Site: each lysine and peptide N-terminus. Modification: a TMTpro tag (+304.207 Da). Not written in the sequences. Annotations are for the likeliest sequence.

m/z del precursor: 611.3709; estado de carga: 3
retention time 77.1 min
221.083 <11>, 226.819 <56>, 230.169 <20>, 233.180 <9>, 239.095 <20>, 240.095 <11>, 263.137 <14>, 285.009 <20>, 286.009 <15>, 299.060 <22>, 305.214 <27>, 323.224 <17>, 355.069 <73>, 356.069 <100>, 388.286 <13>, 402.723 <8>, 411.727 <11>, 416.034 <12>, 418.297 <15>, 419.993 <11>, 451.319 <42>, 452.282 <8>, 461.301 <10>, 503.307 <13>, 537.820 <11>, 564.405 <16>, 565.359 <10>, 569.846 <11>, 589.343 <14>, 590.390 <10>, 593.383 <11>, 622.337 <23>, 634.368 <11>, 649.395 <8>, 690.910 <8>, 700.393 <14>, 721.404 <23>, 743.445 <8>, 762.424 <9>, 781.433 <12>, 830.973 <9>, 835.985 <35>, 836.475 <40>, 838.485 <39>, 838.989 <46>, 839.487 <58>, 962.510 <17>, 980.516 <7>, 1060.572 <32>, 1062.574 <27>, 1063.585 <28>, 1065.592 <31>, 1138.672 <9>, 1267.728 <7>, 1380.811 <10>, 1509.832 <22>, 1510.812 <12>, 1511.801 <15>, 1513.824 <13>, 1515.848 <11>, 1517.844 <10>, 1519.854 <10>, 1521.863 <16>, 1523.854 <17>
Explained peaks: 451.319 [y1] | 305.214 [tag ion] | 781.433 [b4] | 569.846 [y7++] | 634.368 [y8++] | 565.359 [b2] | 590.390 [y2-NH3] | 1380.811 [y9] | 1138.672 [y7] | 690.910 [y9++] | 452.282 [b1] | 1267.728 [y8]
Top hit: FIESMVTIRK
P(correct): 90%
Could also be: nothing close
Error: +1.2 ppm
Protein: Glycine dehydrogenase (decarboxylating) (gcvP, Q6MPZ6)
Order not shown by the fragments: M5-R9

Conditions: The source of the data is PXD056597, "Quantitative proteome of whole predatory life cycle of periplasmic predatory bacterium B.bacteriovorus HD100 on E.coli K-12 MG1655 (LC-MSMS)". This sample is of Bdellovibrio bacteriovorus HD100 origin. Experimental condition: strain: HD100 and K-12 MG1655; material: cell pellet; genotype: wild type; medium: Ca/HEPES buffer. Protein cleavage by trypsin. Run on Orbitrap Fusion Lumos.